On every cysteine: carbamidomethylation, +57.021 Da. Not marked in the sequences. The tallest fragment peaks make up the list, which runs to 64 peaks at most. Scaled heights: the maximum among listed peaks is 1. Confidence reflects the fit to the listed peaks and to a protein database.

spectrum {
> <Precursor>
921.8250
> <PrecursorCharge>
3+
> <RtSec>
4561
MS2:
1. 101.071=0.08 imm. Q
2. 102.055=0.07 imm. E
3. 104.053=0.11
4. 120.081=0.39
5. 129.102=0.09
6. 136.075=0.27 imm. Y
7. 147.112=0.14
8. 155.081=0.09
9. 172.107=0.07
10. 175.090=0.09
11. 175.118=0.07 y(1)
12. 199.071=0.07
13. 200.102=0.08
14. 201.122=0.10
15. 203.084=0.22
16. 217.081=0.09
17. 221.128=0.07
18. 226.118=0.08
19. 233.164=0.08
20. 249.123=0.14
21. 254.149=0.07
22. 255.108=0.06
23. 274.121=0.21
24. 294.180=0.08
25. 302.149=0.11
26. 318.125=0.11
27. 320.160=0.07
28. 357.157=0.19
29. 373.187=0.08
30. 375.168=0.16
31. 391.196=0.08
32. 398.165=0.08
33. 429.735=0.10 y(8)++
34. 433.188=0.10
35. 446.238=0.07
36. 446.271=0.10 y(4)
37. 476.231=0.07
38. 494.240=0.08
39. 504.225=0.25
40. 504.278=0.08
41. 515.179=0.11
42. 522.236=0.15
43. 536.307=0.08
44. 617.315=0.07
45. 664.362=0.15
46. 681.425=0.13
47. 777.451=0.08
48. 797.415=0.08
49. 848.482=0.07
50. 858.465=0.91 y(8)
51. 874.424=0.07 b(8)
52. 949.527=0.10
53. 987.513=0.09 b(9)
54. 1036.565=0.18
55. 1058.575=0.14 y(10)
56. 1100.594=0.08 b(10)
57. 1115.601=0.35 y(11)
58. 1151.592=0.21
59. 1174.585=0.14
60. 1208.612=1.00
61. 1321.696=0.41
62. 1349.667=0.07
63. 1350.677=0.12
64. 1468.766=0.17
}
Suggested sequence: YGISPENIILYGQSIGTVPTVDLASR 90%
PTMs: none
Calculated mass: 2762.4491 Da
Intensity explained: 25%
Source protein: palmitoyl-protein hydrolase (LOC116296790, A0A6P8HWG0)
Measured neutral mass: 2762.453 Da
Residues the ladder does not order: Y1-I8, Y11-I15, T17-V18, P19-D22, L23-S25

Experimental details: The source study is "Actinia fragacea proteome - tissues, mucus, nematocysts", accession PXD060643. The material is from Actinia fragacea. SDT lysis with sonication (tissues homogenised), FASP with trypsin digestion, C18 desalting; nano-LC-MS/MS on PepMap C18 column, Q Exactive HF, positive mode, data-dependent top-15 acquisition. Recorded for this sample: material: nematocysts; extract: SDT buffer protein extract, trypsin digest. Cleaved with trypsin. Spectra were acquired on Q Exactive HF.